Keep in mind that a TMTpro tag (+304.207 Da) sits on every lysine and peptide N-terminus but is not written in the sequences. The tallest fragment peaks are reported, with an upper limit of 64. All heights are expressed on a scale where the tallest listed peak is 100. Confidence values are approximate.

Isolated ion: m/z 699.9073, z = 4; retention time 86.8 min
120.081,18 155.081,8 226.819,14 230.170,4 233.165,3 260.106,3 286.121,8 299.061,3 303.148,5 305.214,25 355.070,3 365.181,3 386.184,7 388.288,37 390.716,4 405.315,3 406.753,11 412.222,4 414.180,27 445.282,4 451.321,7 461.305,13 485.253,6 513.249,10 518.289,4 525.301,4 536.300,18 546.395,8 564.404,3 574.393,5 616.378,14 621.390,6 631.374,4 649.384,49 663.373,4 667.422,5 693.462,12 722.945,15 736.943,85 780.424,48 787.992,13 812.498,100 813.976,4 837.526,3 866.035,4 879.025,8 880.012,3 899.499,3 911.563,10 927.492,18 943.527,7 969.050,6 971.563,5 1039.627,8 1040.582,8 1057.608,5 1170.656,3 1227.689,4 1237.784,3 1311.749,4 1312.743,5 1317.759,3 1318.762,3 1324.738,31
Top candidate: GSSLMFLKPGMQVPVSQLIR (99%)
Mods: only the fixed ones; Chemical formula: C114[13C]14H216N28[15N]4O32S2; Matched intensity: 74%; Backbone bonds with an ion: 13 of 19; Precursor neutral mass: 2795.600 Da; Order taken from the database: G1-S3, P14-V15, S16-I19
Marked peaks: 812.50 is y7; 736.94 is b8^2+; 649.38 is b4; 780.42 is b5; 1324.74 is y12; 414.18 is int PGMQ; 305.21 is tag ion; 120.08 is immonium F; 927.49 is b6; 536.30 is b3; 616.38 is y5; 693.46 is int FLK; 406.75 is y7^2+; 911.56 is y8; 513.25 is int PGMQV; 155.08 is int PG; 286.12 is int PGM; 1039.63 is y9; 546.40 is int LK; 879.03 is y13^2+; 1040.58 is b7; 943.53 is b12^2+; 621.39 is a4; 518.29 is b3-H2O; 1311.75 is b19^2+; 1227.69 is y11; 525.30 is int PVSQL; 631.37 is b4-H2O; 412.22 is int PVSQ; 813.98 is b10^2+; 260.11 is int MQ; 899.50 is a6; 1170.66 is y10

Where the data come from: Peptides were produced with trypsin as the protease. Spectra were acquired on Orbitrap Fusion Lumos.